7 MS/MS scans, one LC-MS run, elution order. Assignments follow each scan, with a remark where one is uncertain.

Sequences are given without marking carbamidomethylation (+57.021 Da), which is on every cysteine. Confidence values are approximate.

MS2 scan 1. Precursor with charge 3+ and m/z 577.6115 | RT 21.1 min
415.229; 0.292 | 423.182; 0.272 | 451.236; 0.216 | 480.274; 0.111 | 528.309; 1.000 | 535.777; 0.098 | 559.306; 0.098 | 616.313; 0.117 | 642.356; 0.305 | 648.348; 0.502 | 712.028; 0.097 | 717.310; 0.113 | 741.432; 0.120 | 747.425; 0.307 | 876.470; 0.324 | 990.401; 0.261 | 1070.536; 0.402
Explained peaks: y4 = 415.229 | y5 +L = 528.309 | y6 +N = 642.356 | y7 +V = 741.432 | b6 = 717.310 | b9 +SGE = 990.401 | b4-H3PO4 = 451.236
Top candidate: RQS(ph)PPASGEVNLGPNK
Probability: 0.85
Lower-ranked matches: another sequence or form 0.15
Modified residues: phosphorylation on S3
Molecular formula: C69H116N23O27P
Calculated monoisotopic mass: 1729.8149 Da
Precursor error: -1.3 ppm
Protein: RILP-like protein 2 (RILPL2, Q969X0)
Protein's organism: Homo sapiens
Observed mass: 1729.813 Da

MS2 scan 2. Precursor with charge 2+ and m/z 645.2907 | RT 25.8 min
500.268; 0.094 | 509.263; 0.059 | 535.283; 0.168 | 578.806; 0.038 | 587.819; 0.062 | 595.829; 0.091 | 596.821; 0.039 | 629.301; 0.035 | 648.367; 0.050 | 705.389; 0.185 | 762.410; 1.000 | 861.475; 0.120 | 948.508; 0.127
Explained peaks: y5 = 535.283 | y6 +L = 648.367 | y7 +G = 705.389 | y8 +G = 762.410 | y9 +V = 861.475 | y10 +S = 948.508
Top candidate: S(ph)SSSVGGLSVSSR
Probability: 0.35
Lower-ranked matches: SSS(ph)SVGGLSVSSR 0.30; SS(ph)SSVGGLSVSSR 0.25
Positional isomers that this scan does not fully resolve.
Protein: Dedicator of cytokinesis protein 2 (DOCK2, Q92608)
Protein's organism: Homo sapiens
Observed mass: 1288.567 Da

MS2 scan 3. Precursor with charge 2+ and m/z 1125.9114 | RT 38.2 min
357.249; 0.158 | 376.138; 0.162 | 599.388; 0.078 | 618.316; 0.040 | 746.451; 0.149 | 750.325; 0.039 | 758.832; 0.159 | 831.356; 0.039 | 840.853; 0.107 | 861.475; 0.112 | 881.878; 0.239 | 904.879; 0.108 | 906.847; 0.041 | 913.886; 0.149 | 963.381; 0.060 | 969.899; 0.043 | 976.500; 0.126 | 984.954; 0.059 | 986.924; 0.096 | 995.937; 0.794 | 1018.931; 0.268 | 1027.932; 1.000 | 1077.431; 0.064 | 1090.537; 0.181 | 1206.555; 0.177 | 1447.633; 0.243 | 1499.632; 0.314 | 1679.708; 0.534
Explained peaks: y3 +LPK = 357.249 | y5 +NK = 599.388 | y6 +F = 746.451 | y7 +D = 861.475 | y8 +D = 976.500 | y10 +DD = 1206.555 | y13-H3PO4 = 1447.633
Top candidate: VEM(ox)YS(ph)GS(ph)DDDDDFNKLPK
Probability: 0.45
Lower-ranked matches: VEM(ox)Y(ph)S(ph)GSDDDDDFNKLPK 0.25; VEM(ox)Y(ph)SGS(ph)DDDDDFNKLPK 0.15
Positional isomers that this scan does not fully resolve.
Protein: Eukaryotic translation initiation factor 5B (EIF5B, O60841)
Protein's organism: Homo sapiens
Observed mass: 2249.808 Da

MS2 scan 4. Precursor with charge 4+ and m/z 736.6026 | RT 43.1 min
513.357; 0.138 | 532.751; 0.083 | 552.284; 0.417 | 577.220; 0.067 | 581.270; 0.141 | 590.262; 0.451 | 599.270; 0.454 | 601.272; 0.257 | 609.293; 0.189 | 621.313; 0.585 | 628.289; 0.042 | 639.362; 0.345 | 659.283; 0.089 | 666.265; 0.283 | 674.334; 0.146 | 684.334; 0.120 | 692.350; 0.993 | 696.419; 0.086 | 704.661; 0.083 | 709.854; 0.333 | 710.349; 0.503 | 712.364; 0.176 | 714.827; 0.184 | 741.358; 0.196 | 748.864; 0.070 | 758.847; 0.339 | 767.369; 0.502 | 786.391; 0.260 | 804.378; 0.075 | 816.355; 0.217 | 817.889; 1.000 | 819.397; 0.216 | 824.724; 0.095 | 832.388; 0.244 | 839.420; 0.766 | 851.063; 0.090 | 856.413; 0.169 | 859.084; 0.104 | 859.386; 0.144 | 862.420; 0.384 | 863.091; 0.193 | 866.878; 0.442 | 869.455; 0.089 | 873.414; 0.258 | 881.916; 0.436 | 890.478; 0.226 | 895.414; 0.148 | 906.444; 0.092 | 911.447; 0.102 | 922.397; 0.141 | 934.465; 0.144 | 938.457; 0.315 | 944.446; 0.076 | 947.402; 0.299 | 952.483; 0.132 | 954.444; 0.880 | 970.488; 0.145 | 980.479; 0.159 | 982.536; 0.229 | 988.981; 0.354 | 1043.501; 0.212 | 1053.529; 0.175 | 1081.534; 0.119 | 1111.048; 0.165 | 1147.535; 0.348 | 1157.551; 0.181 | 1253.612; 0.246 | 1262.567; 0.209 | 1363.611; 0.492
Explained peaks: y9 2+ = 601.272 | y12 2+ +SID = 758.847 | y13 2+ +D = 816.355 | y14 2+ +T = 866.878 | b6 = 741.358 | b7 +K = 869.455 | b8 +T = 970.488 | y5-H2O = 639.362 | y9-H3PO4 2+ = 552.284 | y12-H3PO4 2+ = 709.854 | y13-H3PO4 2+ = 767.369 | y14-H3PO4 2+ = 817.889 | y15-H3PO4 2+ = 881.916 | y15-NH3 2+ = 922.397 | y16-H3PO4 2+ = 938.457 | y17-H3PO4 2+ = 988.981 | b8-H2O = 952.483 | b13-H2O 2+ = 748.864 | b16-H3PO4 2+ = 906.444 | y12-H3PO4 2+ M+1 = 710.349
Top candidate: LFLDHDKTLQTDSIDS(ph)FETQRTPR
Probability: 0.60
Lower-ranked matches: LFLDHDKTLQTDSIDSFETQRT(ph)PR 0.25; LFLDHDKTLQTDSIDSFET(ph)QRTPR 0.05
Positional isomers that this scan does not fully resolve.
Protein: Retinoblastoma-associated protein (RB1, P06400)
Protein's organism: Homo sapiens
Observed mass: 2942.381 Da

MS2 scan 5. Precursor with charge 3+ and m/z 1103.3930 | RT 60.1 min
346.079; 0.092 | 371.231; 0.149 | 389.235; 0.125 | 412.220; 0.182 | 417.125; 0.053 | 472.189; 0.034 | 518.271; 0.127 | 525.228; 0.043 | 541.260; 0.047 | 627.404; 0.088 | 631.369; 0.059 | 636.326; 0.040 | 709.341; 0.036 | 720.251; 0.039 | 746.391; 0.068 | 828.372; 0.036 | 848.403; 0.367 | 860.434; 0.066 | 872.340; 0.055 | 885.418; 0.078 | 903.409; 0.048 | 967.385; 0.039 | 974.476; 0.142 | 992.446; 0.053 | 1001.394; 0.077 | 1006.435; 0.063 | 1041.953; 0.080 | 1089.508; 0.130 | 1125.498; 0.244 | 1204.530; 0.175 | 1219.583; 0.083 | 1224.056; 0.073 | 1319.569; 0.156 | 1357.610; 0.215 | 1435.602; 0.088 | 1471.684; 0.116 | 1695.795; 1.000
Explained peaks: y3 +ELK = 389.235 | y5 +LE = 631.369 | y6 +D = 746.391 | y7 +N = 860.434 | y8 +N = 974.476 | y9 +D = 1089.508 | y10 +D = 1204.530 | y11 +D = 1319.569 | y3-H2O = 371.231 | b7-H3PO4 = 872.340 | b8-H3PO4 = 1001.394 | int(DDDA) = 417.125
Top candidate: YTFDFS(ph)EEEDDDADDDDDDNNDLEELK
Probability: 0.60
Lower-ranked matches: YT(ph)FDFSEEEDDDADDDDDDNNDLEELK 0.30
Positional isomers that this scan does not fully resolve.
Protein: DNA topoisomerase 2-beta (TOP2B, Q02880)
Protein's organism: Homo sapiens
Observed mass: 3307.157 Da

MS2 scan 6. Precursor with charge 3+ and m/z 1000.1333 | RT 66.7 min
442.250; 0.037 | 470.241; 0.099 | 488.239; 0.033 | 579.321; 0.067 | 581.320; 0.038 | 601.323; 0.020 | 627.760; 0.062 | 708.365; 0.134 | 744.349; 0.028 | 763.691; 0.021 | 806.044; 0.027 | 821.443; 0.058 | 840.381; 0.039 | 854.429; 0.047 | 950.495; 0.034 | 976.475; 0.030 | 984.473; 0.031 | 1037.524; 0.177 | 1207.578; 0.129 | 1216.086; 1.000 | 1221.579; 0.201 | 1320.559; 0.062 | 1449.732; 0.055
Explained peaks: y4 = 579.321 | y5 +E = 708.365 | y6 +I = 821.443 | y7 +E = 950.495 | y8 +S = 1037.524 | b4 = 470.241 | y10-H3PO4 = 1221.579 | y22-H3PO4 2+ = 1216.086 | a4 = 442.250
Top candidate: ICPVPPVSTVTGDENIS(ph)DSEIEQYLR
Probability: 0.65
Lower-ranked matches: ICPVPPVS(ph)TVTGDENISDSEIEQYLR 0.10; ICPVPPVST(ph)VTGDENISDSEIEQYLR 0.05; another sequence or form 0.20
Positional isomers that this scan does not fully resolve.
Protein: Transcription factor IIIB 50 kDa subunit (BRF2, Q9HAW0)
Protein's organism: Homo sapiens
Observed mass: 2997.378 Da

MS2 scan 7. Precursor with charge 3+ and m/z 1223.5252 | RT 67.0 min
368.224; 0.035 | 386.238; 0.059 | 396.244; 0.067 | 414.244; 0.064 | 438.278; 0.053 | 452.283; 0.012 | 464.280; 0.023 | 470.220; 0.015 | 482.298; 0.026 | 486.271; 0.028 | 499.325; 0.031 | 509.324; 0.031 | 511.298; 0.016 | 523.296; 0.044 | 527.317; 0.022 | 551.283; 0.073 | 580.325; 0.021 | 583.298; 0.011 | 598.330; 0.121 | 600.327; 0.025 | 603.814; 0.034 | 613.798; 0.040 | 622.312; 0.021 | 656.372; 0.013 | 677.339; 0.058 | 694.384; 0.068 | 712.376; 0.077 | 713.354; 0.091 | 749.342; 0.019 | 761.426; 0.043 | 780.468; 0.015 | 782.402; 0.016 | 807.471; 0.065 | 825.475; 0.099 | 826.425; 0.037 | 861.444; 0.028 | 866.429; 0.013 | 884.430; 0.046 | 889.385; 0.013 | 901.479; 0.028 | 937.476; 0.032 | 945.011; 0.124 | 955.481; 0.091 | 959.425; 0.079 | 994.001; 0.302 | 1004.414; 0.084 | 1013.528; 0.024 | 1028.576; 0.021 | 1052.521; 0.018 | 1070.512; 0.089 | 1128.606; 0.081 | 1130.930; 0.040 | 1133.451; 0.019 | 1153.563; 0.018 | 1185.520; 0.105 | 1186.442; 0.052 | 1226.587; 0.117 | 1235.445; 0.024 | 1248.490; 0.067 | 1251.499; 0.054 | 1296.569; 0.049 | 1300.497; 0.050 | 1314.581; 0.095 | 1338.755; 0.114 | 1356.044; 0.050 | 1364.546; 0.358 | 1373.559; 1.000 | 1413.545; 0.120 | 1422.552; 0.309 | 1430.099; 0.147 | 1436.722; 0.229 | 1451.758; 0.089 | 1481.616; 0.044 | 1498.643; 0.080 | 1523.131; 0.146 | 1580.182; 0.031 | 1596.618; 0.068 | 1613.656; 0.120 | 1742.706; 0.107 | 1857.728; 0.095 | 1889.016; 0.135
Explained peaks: y4 = 511.298 | y5 +S = 598.330 | y6 +D = 713.354 | y8 +EL = 955.481 | y9 +D = 1070.512 | y10 +D = 1185.520 | y11 +E = 1314.581 | y13 +S(ph)D = 1596.618 | y21 2+ = 1300.497 | y23 2+ +PF = 1422.552 | b6 = 527.317 | b9 +GQI = 825.475 | y5-H2O = 580.325 | y8-H2O = 937.476 | y11-H2O = 1296.569 | y13-H3PO4 = 1498.643 | y14-H3PO4 = 1613.656 | y15-H3PO4 = 1742.706 | y16-H3PO4 = 1857.728 | y19-H3PO4 2+ = 1130.930 | y20-NH3 2+ = 1235.445 | y21-H3PO4 2+ = 1251.499 | y23-H3PO4 2+ = 1373.559 | y23-H2O 2+ = 1413.545 | y24-H3PO4 2+ = 1430.099 | b8-H2O = 694.384 | b9-H2O = 807.471 | a6 = 499.325 | int(QIPF) = 486.271
Top candidate: LGGSVLGQIPFLQNCEDEDS(ph)DEDDELDSVQHK
Probability: 0.99
Modified residues: phosphorylation on S20
Molecular formula: C149H231N40O64PS
Calculated monoisotopic mass: 3667.5509 Da
Precursor error: +0.8 ppm
Protein: Striatin-4 (STRN4, Q9NRL3)
Protein's organism: Homo sapiens
Observed mass: 3667.554 Da

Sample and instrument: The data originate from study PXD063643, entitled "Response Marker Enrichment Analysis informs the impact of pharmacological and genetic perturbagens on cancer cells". Material from Homo sapiens was analysed. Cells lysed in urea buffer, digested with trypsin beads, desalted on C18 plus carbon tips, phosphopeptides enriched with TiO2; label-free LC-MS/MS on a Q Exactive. The peptides come from proteins digested with trypsin. Instrument = Q Exactive.